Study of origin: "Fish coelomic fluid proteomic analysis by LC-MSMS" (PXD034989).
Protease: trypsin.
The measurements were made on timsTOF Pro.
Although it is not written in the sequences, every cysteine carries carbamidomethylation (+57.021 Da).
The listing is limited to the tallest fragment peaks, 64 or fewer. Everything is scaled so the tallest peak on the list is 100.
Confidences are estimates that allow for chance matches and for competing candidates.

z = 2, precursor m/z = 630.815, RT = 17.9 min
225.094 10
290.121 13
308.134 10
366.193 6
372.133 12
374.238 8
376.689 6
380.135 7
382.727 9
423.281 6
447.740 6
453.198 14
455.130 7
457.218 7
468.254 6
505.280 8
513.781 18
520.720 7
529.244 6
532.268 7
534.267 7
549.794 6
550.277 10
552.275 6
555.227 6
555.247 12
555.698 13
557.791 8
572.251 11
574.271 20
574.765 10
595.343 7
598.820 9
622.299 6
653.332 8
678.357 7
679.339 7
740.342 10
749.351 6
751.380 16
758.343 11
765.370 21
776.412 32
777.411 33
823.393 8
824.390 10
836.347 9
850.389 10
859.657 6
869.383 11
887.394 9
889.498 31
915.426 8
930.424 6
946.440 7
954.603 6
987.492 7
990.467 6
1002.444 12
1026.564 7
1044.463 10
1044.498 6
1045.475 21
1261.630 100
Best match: M[Oxidation]SHLSVSENIK (0.99)
Monoisotopic mass: 1259.6180 Da; Explained intensity: 26%; Bond coverage: 6 of 10; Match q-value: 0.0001; Order taken from the database: M1-S2, V6-S7, N9-K11
Explained peaks:
- b(3)-CH4SO, 308.134
- b(3), 372.133
- y(3), 374.238
- y(9)++, 513.781
- b(5), 572.251
- parent-CH4SO++, 598.820
- parent-NH3++, 622.299
- b(7)-H2O, 740.342
- b(7), 758.343
- y(7), 776.412
- b(8)-CH4SO, 823.393
- b(8)-H2O, 869.383
- b(8), 887.394
- y(8), 889.498
- y(9), 1026.564